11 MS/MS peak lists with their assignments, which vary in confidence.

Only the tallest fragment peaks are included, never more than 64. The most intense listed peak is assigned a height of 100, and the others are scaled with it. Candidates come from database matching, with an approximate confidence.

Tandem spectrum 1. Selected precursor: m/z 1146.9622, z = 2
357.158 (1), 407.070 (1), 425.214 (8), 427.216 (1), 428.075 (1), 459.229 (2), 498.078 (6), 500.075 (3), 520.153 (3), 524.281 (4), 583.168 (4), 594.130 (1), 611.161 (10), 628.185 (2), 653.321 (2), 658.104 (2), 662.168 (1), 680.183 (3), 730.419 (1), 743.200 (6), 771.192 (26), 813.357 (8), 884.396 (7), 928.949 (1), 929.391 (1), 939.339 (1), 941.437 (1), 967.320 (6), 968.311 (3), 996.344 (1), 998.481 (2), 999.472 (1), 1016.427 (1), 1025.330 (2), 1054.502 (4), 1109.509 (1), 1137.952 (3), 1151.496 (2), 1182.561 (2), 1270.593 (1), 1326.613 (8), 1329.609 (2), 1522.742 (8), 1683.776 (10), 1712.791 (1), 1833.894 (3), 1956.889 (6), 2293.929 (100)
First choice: C[Cysteinyl]DC[Carbamidomethyl]IC[Carbamidomethyl]PVGSQGLAC[Carbamidomethyl]EVSYR
Chance of being right: 90%
Modified residues: cysteinylation on C1, carbamidomethylation on C3, carbamidomethylation on C5 and carbamidomethylation on C14
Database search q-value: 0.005
Species: Homo sapiens
Observed mass: 2291.910 Da
Ion assignments: b5 (771.192); b4 (611.161); y6 (813.357); y3 (425.214); y12 (1326.613); y14 (1522.742); y7 (884.396); a5 (743.200); b7 (967.320); b3 (498.078); y9 (1054.502); y4 (524.281); a4 (583.168); prec-H2O++ (1137.952); y10 (1182.561); y5 (653.321); C[Carbamidomethyl]PV internal (357.158)

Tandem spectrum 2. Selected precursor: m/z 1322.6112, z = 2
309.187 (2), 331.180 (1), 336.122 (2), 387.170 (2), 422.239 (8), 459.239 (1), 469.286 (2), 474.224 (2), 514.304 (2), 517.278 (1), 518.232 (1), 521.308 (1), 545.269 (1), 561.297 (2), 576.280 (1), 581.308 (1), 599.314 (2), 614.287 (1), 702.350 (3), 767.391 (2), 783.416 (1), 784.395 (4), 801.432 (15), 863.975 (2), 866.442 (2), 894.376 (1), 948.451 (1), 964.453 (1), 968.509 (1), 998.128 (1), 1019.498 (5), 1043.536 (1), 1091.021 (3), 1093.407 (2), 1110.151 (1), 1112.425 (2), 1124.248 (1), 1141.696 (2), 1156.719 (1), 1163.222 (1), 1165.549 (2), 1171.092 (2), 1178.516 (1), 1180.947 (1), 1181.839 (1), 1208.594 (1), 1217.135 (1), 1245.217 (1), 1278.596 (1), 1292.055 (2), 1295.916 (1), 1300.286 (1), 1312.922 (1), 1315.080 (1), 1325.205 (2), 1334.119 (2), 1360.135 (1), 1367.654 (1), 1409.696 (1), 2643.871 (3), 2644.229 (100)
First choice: ANQQFLVYC[Carbamidomethyl]EIDGSGN[Ammonia-loss]GWTVFQK
Chance of being right: 35%
Other candidates: another sequence or form 65%
Observed mass: 2643.208 Da
Ion assignments: prec (2644.229); b7 (801.432); y3 (422.239); y9 (1019.498); b7-NH3 (784.395); b6 (702.350); y12 (1278.596); b7-H2O (783.416); y4 (521.308)

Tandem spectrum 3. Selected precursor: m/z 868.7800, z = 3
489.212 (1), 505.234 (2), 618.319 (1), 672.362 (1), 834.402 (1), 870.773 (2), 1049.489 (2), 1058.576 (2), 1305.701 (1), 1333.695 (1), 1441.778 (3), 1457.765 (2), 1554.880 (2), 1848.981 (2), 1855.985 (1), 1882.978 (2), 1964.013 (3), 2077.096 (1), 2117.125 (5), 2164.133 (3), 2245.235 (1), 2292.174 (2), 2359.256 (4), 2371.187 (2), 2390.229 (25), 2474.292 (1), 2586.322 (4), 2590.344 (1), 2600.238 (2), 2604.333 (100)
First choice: MNN[Deamidated]KPLFLHHVIMHGIPNFESK
Chance of being right: 15%
Other candidates: MN[Deamidated]NKPLFLHHVIMHGIPNFESK 15%; another sequence or form 70%
The fragments leave the site open.
Observed mass: 2603.318 Da
Ion assignments, taking the likeliest candidate: prec (2604.333); y20 (2359.256); b17-NH3 (1964.013); y18++ (1058.576); b20 (2371.187); b4 (489.212); b18-H2O (2077.096)

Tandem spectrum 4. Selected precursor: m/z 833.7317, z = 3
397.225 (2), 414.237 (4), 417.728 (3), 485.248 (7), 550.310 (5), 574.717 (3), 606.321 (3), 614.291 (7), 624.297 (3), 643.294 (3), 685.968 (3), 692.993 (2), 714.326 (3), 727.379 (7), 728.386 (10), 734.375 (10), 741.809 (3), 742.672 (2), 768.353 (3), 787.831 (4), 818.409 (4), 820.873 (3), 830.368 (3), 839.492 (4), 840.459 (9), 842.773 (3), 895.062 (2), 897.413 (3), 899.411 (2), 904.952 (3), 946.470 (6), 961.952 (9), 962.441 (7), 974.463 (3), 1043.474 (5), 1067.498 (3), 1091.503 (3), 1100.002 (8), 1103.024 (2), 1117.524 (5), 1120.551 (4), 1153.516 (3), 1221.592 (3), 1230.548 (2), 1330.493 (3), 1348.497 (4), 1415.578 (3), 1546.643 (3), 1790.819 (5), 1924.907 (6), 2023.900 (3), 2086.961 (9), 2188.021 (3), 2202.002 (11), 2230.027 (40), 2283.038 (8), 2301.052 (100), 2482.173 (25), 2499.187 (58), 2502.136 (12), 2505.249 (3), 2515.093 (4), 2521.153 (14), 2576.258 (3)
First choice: VVTNYN[Deamidated]SAHDQN[Deamidated]SNLLIEYFR
Chance of being right: 35%
Other candidates: VVTNYNSAHDQ[Deamidated]N[Deamidated]SNLLIEYFR 20%; VVTNYN[Deamidated]SAHDQNSN[Deamidated]LLIEYFR 15%; VVTNYNSAHDQ[Deamidated]NSN[Deamidated]LLIEYFR 10%; another sequence or form 20%
The fragments leave the site open.
Observed mass: 2498.173 Da
Ion assignments, taking the likeliest candidate: y19 (2301.052); prec (2499.187); y6 (840.459); y16++ (961.952); y19-H2O (2283.038); y5 (727.379); y4 (614.291); y3 (485.248); y15-NH3 (1790.819); y17++ (1043.474); b4 (414.237); b14 (1546.643); y18-H2O++ (1091.503); b13-NH3 (1415.578); b15++ (830.368); b11 (1230.548)

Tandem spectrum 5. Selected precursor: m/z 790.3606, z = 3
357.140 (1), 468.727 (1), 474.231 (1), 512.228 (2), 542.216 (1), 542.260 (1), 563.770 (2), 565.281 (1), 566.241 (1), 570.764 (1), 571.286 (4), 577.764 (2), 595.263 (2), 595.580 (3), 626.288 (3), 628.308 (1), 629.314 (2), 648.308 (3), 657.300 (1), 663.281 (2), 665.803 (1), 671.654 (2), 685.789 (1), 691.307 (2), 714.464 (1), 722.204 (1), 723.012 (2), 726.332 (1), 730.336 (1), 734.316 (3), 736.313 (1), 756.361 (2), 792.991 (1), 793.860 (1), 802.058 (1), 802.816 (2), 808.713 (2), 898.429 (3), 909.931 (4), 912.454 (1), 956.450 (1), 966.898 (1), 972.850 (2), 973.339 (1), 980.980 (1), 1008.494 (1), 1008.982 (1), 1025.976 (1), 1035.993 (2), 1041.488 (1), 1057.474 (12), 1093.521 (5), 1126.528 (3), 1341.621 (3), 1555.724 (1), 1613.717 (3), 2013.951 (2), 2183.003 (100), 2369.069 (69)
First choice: GEP[Oxidation]GP[Oxidation]GGRP[Oxidation]GFP[Oxidation]GTPGMQGPP[Oxidation]GER
Chance of being right: 15%
Other candidates: GEP[Oxidation]GP[Oxidation]GGRPGFP[Oxidation]GTP[Oxidation]GMQGPP[Oxidation]GER 5%; GEP[Oxidation]GPGGRP[Oxidation]GFP[Oxidation]GTP[Oxidation]GMQGPP[Oxidation]GER 5%; GEP[Oxidation]GP[Oxidation]GGRP[Oxidation]GFPGTP[Oxidation]GMQGPP[Oxidation]GER 5%; another sequence or form 70%
The fragments leave the site open.
Observed mass: 2368.060 Da
Ion assignments, taking the likeliest candidate: y22 (2183.003); prec (2369.069); b11 (1057.474); y5 (571.286); b17 (1613.717); y10-H2O++ (512.228); y7 (756.361); b4 (357.140); y10 (1041.488); y4 (474.231); y14++ (730.336); y6 (628.308)

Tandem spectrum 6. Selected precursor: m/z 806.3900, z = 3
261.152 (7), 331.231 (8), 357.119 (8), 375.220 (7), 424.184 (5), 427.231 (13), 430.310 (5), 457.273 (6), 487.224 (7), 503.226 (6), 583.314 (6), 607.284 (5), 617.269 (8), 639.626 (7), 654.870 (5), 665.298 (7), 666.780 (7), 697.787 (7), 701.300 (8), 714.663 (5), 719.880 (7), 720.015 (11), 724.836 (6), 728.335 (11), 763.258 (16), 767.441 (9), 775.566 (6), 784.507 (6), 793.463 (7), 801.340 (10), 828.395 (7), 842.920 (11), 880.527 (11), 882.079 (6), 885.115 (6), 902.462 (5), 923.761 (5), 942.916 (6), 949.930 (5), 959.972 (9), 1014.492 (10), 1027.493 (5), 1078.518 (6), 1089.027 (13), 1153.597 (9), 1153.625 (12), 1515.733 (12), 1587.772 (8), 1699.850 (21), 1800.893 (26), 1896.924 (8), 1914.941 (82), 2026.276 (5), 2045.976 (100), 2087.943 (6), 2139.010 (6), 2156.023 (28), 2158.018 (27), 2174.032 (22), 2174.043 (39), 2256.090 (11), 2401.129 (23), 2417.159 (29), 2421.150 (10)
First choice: SGVQMNTN[Deamidated]FFHESGLEAHVALK
Chance of being right: 75%
Other candidates: another sequence or form 25%
Observed mass: 2416.148 Da
Ion assignments: y18 (2045.976); y17 (1914.941); prec (2417.159); y19-H2O (2156.023); y16 (1800.893); y19 (2174.032); y15 (1699.850); y11 (1153.625); y8 (880.527); y20-NH3 (2256.090); y18-H2O++ (1014.492); y7 (767.441); b6 (617.269); b7-NH3 (701.300); y17-H2O (1896.924); y3 (331.231); y7-H2O++ (375.220); y19-H2O++ (1078.518); b5 (503.226); y4 (430.310)

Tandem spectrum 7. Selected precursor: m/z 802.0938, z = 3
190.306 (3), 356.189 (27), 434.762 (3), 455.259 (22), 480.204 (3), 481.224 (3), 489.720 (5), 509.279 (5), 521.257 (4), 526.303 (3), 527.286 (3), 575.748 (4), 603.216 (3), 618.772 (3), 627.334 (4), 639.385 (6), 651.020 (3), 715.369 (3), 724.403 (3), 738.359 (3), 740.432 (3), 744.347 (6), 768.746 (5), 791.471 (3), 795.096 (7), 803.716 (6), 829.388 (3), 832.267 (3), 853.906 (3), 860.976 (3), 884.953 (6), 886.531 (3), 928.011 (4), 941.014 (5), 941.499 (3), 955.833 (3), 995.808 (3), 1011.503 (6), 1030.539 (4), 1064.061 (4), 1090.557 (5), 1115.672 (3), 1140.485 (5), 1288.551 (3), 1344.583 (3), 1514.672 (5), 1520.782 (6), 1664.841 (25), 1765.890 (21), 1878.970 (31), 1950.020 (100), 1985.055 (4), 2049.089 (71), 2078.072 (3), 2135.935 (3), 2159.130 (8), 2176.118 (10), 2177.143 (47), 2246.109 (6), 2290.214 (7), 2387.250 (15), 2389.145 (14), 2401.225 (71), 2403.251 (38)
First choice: NLQVALTSKQQS[Dehydrated]LETAMSFVAR
Chance of being right: 20%
Other candidates: NLQVALTS[Dehydrated]KQQSLETAMSFVAR 15%; another sequence or form 65%
The fragments leave the site open.
Observed mass: 2403.260 Da
Ion assignments, taking the likeliest candidate: y18 (1950.020); y19 (2049.089); y20 (2177.143); y17 (1878.970); b3 (356.189); y15 (1664.841); b4 (455.259); y16 (1765.890); b20 (2159.130); y21 (2290.214); b6 (639.385); y9 (1011.503); b5-NH3 (509.279); b19++ (1030.539); b7 (740.432); b5 (526.303)

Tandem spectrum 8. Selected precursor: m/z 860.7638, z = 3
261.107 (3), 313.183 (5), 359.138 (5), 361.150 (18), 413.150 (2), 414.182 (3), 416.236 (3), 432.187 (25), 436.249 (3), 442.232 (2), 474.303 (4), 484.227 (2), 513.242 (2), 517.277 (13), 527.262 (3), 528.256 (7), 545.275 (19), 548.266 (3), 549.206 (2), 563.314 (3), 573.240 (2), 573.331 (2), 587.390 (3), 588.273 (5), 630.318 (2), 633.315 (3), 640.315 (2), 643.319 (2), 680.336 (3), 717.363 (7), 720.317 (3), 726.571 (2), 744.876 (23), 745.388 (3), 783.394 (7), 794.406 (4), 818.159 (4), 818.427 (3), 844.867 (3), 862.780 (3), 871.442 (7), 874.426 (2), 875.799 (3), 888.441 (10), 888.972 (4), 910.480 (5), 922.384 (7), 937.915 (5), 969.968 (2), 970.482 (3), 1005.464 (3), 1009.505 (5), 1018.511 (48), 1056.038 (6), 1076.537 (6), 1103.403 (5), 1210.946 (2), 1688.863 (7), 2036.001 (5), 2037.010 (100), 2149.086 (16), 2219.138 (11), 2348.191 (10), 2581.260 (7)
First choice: TMQALPYSTVGN[Deamidated]SNN[Deamidated]YLHLSVLR
Chance of being right: 35%
Other candidates: TMQALPYSTVGN[Deamidated]SN[Deamidated]NYLHLSVLR 30%; TMQALPYSTVGNSN[Deamidated]N[Deamidated]YLHLSVLR 30%
The fragments leave the site open.
Species: Homo sapiens
Observed mass: 2579.270 Da
Ion assignments, taking the likeliest candidate: y18++ (1018.511); b4 (432.187); y13++ (744.876); b5 (545.275); b3 (361.150); y19 (2149.086); a5 (517.277); y21 (2348.191); y16++ (888.441); y15 (1688.863); b5-NH3 (528.256); y18 (2036.001); y18-H2O++ (1009.505); y14++ (794.406); y4 (474.303); b5-H2O (527.262); b4-H2O (414.182); y5 (587.390); b8-H2O (874.426); y17++ (969.968)

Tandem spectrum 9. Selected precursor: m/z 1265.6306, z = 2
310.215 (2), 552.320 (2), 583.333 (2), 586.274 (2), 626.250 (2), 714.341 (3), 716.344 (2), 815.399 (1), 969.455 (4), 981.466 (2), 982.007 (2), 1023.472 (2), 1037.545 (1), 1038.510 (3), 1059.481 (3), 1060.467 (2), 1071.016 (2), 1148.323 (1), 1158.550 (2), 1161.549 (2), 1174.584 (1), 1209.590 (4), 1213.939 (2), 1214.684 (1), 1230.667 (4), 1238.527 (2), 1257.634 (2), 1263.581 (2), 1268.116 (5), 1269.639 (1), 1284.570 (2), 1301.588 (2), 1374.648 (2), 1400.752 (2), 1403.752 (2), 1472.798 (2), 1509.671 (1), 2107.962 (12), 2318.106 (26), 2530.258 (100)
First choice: IVPLP[Oxidation]GPPGAEGLP[Oxidation]GSP[Oxidation]GFP[Oxidation]GPQGDR
Chance of being right: 20%
Other candidates: IVPLP[Oxidation]GPP[Oxidation]GAEGLPGSP[Oxidation]GFP[Oxidation]GPQGDR 10%; another sequence or form 70%
The fragments leave the site open.
Observed mass: 2529.247 Da
Ion assignments, taking the likeliest candidate: prec (2530.258); y24 (2318.106); y22 (2107.962); y20++ (969.455); y10 (1059.481); b3 (310.215); b13 (1214.684)

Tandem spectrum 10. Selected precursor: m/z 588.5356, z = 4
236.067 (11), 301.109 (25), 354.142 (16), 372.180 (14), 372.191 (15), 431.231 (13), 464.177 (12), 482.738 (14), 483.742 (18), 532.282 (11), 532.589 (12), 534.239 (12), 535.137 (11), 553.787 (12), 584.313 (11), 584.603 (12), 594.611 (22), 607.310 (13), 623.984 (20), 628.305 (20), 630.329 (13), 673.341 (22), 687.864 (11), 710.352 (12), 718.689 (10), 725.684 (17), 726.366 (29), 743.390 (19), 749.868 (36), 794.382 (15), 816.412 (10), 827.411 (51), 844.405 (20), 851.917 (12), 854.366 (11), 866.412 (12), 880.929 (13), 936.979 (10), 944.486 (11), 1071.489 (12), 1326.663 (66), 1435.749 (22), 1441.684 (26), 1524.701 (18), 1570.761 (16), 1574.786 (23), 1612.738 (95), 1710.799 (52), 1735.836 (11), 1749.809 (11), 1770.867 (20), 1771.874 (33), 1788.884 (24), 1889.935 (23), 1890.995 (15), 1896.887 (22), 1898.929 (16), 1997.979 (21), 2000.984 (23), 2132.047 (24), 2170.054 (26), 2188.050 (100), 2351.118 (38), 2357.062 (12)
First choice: YGN[Deamidated]QVSEHTLGTVHTHSAHFK
Chance of being right: 65%
Other candidates: YGNQ[Deamidated]VSEHTLGTVHTHSAHFK 20%; another sequence or form 15%
The fragments leave the site open.
Species: Homo sapiens
Observed mass: 2350.113 Da
Ion assignments, taking the likeliest candidate: y20 (2188.050); y7 (827.411); prec (2351.118); y16-NH3 (1771.874); y6 (726.366); y20-H2O (2170.054); y16 (1788.884); y13 (1435.749); y18-H2O (1997.979); y16-H2O (1770.867); b14 (1524.701); SEH internal (354.142); y8++ (482.738); b4 (464.177); y17++ (944.486); y9++ (532.282)

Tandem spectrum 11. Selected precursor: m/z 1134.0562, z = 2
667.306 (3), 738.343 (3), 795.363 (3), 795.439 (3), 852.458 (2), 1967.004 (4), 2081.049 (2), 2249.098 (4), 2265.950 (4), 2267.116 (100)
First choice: GEGGPP[Oxidation]GVAGPPGGSGPAGPP[Oxidation]GPQGVK
Chance of being right: 30%
Other candidates: another sequence or form 70%
Observed mass: 2266.098 Da
Ion assignments: prec (2267.116); y23 (1967.004); b10 (795.363); b9 (738.343); b8 (667.306); y8 (795.439); y9 (852.458); y25 (2081.049)

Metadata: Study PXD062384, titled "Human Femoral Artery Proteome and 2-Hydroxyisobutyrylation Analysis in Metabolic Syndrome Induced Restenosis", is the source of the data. Taxonomy: Homo sapiens. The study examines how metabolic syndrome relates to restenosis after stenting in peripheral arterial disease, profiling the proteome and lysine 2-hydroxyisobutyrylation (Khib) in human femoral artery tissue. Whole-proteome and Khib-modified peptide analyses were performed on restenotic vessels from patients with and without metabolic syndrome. Tissue ground in liquid nitrogen, lysed in Triton X-100 buffer with protease inhibitors, acetone precipitated, trypsin digested, reduced and alkylated, desalted on Strata X SPE; Khib peptide enrichment for the modification analysis; timsTOF Pro LC-MS/MS. The digesting enzyme was trypsin. Instrument used: timsTOF Pro. Fragment peaks have been charge-reduced to 1+ wherever their charge could be determined.